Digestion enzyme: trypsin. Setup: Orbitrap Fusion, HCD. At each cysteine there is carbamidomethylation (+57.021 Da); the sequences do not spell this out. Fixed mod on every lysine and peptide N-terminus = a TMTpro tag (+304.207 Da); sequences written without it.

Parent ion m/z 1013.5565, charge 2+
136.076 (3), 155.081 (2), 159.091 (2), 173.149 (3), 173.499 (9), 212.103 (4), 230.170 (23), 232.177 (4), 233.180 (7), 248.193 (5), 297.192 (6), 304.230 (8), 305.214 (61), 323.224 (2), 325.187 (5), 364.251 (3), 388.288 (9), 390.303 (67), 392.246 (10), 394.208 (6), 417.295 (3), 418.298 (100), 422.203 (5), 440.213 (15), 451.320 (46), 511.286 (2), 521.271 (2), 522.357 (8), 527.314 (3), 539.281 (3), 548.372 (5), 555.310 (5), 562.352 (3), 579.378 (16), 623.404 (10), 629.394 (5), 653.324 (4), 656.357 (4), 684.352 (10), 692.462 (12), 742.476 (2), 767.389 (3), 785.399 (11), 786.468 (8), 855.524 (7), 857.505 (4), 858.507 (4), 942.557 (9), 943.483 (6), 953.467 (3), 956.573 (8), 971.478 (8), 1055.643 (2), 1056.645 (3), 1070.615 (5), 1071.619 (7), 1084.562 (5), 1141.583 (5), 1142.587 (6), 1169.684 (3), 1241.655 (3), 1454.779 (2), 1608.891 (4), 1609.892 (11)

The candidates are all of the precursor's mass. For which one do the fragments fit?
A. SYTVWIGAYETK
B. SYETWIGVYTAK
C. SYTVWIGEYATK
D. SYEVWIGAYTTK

Candidate B, SYETWIGVYTAK. The b and y ion matches total 4 for A, 13 for B, 6 for C and 4 for D.

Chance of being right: 99%
Assignments: 451.320 y1; 522.357 y2; 623.404 y3; 786.468 y4; 942.557 y6; 1055.643 y7; 392.246 b1; 555.310 b2; 684.352 b3; 785.399 b4; 971.478 b5; 1084.562 b6; 1141.583 b7; 1454.779 y10-17; 767.389 b4-18; 953.467 b5-18; 364.251 a1; 527.314 a2; 656.357 a3; 943.483 a5; 136.076 Y immonium; 159.091 W immonium; 305.214 cleaved tag; 1056.645 y7 13C; 1142.587 b7 13C